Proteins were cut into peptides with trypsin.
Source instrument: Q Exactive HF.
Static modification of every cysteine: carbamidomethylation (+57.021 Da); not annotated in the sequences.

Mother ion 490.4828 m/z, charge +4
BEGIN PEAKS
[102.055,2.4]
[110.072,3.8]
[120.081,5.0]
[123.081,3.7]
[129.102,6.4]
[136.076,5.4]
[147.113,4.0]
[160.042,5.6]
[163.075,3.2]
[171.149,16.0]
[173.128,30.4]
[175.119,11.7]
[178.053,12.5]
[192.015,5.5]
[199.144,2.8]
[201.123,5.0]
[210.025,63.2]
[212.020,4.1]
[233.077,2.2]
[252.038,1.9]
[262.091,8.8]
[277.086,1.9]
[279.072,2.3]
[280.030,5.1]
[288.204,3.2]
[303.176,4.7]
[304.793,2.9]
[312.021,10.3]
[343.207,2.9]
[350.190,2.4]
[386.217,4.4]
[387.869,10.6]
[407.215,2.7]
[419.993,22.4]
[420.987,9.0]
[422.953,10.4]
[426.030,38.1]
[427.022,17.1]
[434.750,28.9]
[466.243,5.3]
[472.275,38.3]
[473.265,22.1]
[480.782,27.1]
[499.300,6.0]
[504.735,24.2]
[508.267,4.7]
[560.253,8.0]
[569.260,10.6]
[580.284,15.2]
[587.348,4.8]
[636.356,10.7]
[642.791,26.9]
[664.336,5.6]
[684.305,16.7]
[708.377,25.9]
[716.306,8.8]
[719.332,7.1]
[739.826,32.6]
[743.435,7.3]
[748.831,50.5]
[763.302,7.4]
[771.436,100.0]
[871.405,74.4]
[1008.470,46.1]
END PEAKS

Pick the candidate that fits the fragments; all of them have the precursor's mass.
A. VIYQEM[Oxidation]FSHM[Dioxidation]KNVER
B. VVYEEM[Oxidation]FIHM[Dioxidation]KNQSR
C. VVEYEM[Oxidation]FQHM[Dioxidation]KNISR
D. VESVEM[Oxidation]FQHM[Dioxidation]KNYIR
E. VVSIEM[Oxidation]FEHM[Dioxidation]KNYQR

E; VVSIEM[Oxidation]FEHM[Dioxidation]KNYQR. Ion types: b and y; matched: 1 for A, 2 for B, 2 for C, 2 for D and 12 for E.

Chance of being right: 85%
Fragment annotation:
871.41	y6
1008.47	y7
642.79	y9++
708.38	y5
504.74	y7++
171.15	a2
580.28	y4
175.12	y1
569.26	y8++
716.31	y10++
560.25	y8-H2O++
136.08	Y immonium
466.24	y3
120.08	F immonium
303.18	y2
110.07	H immonium
199.14	b2
102.06	E immonium